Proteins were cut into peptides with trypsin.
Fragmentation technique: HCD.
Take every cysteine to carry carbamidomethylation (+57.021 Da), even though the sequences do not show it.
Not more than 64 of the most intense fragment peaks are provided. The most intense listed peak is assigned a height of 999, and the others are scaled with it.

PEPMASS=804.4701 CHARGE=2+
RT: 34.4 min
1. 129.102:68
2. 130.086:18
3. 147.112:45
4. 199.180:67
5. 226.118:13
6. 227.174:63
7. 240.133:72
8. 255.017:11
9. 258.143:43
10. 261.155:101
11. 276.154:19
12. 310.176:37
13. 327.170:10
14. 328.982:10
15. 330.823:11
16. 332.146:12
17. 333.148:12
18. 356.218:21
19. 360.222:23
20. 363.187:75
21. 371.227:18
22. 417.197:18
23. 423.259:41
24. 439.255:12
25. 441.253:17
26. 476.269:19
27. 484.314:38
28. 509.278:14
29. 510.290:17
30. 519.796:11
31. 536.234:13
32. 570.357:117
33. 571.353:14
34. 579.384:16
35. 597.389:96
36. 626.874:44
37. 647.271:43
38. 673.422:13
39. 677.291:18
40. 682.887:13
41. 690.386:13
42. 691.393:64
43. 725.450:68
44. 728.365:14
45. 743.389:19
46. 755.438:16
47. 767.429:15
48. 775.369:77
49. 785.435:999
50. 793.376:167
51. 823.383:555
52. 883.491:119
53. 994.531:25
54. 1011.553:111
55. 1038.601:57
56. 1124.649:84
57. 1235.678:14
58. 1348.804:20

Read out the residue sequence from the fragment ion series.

The uncharged mass of the precursor at m/z 804.4701 (2+) is 1606.926 Da.

Take water plus a proton (19.018) as the start and read the y series from the C-terminus:
y1 147.112: +128.094 = K
y2 261.155: +114.043 = N
y3 360.222: +99.067 = V
y5 570.357: +210.135 = possibly L/I + P
y7 755.438: +185.081 = possibly A + N, or G + Q
y? 883.491: +128.053 = possibly Q, or A + G
y? 1011.553: +128.062 = Q
y? 1124.649: +113.096 = L/I
Step from the final y ion to the whole peptide (MH+): 483.28 = an unassigned stretch

b ladder (N-terminus first), start = proton (1.007):
b2 227.174: +226.167 = tentatively L/I + L/I
b3 356.218: +129.044 = E
b4 484.314: +128.096 = K
b5 597.389: +113.075 = L/I
b6 725.450: +128.061 = Q
b? 1038.601: +313.151 = an unassigned stretch

Sequence with mass gaps: [226.167 Da]EKLQ[128.053 Da][185.081 Da][210.135 Da]VNK. I and L are not distinguished.

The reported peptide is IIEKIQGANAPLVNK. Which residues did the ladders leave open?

- II: calculated 226.168, observed 226.167
- GA: calculated 128.059, observed 128.053
- NA: calculated 185.080, observed 185.081
- PL: calculated 210.137, observed 210.135
The peptide's calculated mass is 1606.941 Da.

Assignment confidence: probable
Peaks accounted for:
129.102 y1-H2O+
130.086 y1-NH3+
147.112 y1+
199.180 a2+
227.174 b2+
261.155 y2+
356.218 b3+
360.222 y3+
371.227 internal-IEK
484.314 b4+
519.796 b10++
570.357 y5+
579.384 b5-H2O+
597.389 b5+
626.874 y12++
682.887 y13-NH3++
691.393 y13++
725.450 b6+
755.438 y7+
883.491 y9+
994.531 y10-NH3+
1011.553 y10+
1038.601 b10+
1124.649 y11+